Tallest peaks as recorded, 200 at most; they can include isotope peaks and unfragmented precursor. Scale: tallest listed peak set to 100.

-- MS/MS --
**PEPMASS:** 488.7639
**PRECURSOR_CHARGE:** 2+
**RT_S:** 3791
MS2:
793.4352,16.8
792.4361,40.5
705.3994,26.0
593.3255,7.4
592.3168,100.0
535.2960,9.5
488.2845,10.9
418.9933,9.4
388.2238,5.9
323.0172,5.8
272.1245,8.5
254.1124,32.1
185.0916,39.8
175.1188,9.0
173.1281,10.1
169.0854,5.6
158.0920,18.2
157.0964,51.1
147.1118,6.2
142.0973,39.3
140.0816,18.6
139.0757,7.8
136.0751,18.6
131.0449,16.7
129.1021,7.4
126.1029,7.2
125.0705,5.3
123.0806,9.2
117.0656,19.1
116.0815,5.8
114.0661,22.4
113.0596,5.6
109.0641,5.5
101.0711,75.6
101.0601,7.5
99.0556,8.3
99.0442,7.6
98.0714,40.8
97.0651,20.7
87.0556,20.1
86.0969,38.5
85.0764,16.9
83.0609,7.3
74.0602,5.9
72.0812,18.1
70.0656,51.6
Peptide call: SPSIGFVNR [99%]
Molecular formula: C43H69N13O13
Explained intensity: 54%
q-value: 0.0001
From protein: Ubiquitin-conjugating enzyme E2 H (CHLRE_01g027200v5, A0A2K3E6F3)
Position in protein: 48-56
Taxon: Chlamydomonas reinhardtii
Residues the ladder does not order: S1-P2, V7-N8
Fragment ions: 175.1188 y1 | 388.2238 y3 | 535.2960 y4 | 592.3168 y5 | 705.3994 y6 | 792.4361 y7 | 185.0916 b2 | 272.1245 b3 | 158.0920 y1-17 | 254.1124 b3-18 | 157.0964 a2 | 70.0656 immonium P | 72.0812 immonium V | 86.0969 immonium L/I | 87.0556 immonium N | 593.3255 y5 M+1 | 793.4352 y7 M+1

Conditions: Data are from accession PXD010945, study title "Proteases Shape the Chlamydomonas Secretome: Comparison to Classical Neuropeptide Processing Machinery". The sample originates from Chlamydomonas reinhardtii. The sample: material: soluble secretome of mating gametes; extract: SDS-PAGE gel slice, tryptic digest. Enzymatic digestion was performed using trypsin. Instrument = Orbitrap Fusion.